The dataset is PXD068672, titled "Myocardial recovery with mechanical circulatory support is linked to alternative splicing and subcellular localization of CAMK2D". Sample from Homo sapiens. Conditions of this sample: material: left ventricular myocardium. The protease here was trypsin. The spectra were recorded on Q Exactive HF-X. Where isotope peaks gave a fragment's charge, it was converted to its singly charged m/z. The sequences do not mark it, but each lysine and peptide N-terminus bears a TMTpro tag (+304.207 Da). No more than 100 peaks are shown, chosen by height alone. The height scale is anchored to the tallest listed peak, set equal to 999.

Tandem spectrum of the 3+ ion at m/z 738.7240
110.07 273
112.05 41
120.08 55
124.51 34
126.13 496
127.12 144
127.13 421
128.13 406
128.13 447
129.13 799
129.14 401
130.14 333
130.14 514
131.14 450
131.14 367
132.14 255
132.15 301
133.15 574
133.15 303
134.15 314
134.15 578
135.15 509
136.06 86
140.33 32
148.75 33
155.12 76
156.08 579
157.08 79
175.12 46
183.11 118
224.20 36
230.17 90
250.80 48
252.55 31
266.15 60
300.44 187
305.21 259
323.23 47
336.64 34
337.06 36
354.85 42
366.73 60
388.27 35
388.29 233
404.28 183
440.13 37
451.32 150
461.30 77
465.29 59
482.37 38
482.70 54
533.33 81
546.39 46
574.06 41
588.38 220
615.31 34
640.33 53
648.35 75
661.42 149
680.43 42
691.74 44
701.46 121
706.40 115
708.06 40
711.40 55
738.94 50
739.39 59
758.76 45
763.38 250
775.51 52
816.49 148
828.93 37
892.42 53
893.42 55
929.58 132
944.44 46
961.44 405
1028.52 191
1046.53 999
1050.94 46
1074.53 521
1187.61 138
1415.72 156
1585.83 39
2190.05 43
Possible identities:
- VEDDES[Phospho]LLLDLKH (confidence 0.99)
Modified residues: phosphorylation on S6; Monoisotopic mass: 2213.1478 Da; Intensity explained: 75%; Bonds covered: 10 of 12; Protein match: Caveolae-associated protein 4 (CAVIN4, Q5BKX8); Organism: Homo sapiens; Specificity: one end was not made by the enzyme; Order taken from the database: S6-L8
What each peak is:
imm. H 110.07
tag reporter 126.13
tag reporter 127.12
tag reporter 127.13
tag reporter 128.13
tag reporter 128.13
tag reporter 129.13
tag reporter 129.14
tag reporter 130.14
tag reporter 130.14
tag reporter 131.14
tag reporter 131.14
tag reporter 132.14
tag reporter 132.15
tag reporter 133.15
tag reporter 133.15
tag reporter 134.15
tag reporter 134.15
tag reporter 135.15
y1 156.08
y1 iso1 157.08
whole tag 305.21
b1 404.28
y5^2 465.29
b2 533.33
int. LK 546.39
y2 588.38
b3 648.35
int. DLK 661.42
y3 701.46
b4 763.38
y4 816.49
b5 892.42
b5 iso1 893.42
y5 929.58
b6-98 961.44
b7-98 1074.53
b8-98 1187.61
b10-98 1415.72